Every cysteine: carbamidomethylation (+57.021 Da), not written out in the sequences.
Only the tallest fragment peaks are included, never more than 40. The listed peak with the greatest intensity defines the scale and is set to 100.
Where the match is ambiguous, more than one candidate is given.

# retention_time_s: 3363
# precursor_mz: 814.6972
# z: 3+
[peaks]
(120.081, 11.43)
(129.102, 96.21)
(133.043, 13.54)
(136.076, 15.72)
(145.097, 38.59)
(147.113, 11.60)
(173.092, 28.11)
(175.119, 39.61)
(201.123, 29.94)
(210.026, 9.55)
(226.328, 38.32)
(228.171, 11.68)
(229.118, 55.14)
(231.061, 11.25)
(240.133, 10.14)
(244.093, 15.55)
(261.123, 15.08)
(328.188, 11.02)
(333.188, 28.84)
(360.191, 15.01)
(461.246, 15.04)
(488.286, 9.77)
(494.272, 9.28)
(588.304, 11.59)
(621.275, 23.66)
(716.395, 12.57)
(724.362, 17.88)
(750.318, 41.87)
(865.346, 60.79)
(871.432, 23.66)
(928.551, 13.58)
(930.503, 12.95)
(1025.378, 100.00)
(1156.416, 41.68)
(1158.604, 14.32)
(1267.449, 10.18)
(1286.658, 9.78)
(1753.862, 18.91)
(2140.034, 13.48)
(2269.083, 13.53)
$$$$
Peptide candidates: {"VEVKPYVLDDQMCDECQGTR": "99%"}
PTMs: only the fixed ones
Chemical formula: C100H160N28O37S3
Calculated monoisotopic mass: 2441.0661 Da
Mass error: +1.5 ppm
Matched intensity: 64%
Cleavages seen: 13 of 19
Source protein: Cytoplasmic polyadenylation element binding protein 3 (Cpeb3, D4AD99)
Protein's organism: Rattus norvegicus
Precursor neutral mass: 2441.070 Da
Order not fixed by the main ion series: V1-E2, K4-Y6, V7-L8, G18-T19
Peak annotations: 133.04 = Imm-C(cam); 136.08 = Imm-Y; 175.12 = y1; 201.12 = a2; 228.17 = VK internal; 229.12 = b2; 231.06 = DD internal; 244.09 = DQ internal; 261.12 = PY internal; 328.19 = b3; 333.19 = y3; 360.19 = PYV internal; 461.25 = y4; 488.29 = VKPY internal; 588.30 = PYVLD internal; 621.28 = y5; 716.40 = b6; 750.32 = y6; 865.35 = y7; 928.55 = b8; 1025.38 = y8; 1156.42 = y9; 1158.60 = b10; 1267.45 = y10-NH3; 1286.66 = b11

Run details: Sample species: Rattus norvegicus. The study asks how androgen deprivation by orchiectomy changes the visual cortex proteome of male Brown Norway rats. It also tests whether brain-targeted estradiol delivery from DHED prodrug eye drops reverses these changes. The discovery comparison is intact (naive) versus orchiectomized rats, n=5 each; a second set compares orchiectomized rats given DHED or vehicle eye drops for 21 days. The sample: strain: Brown Norway; material: visual cortex; treatment: orchiectomy. The proteins underwent trypsin digestion. The data come from Orbitrap Exploris 480.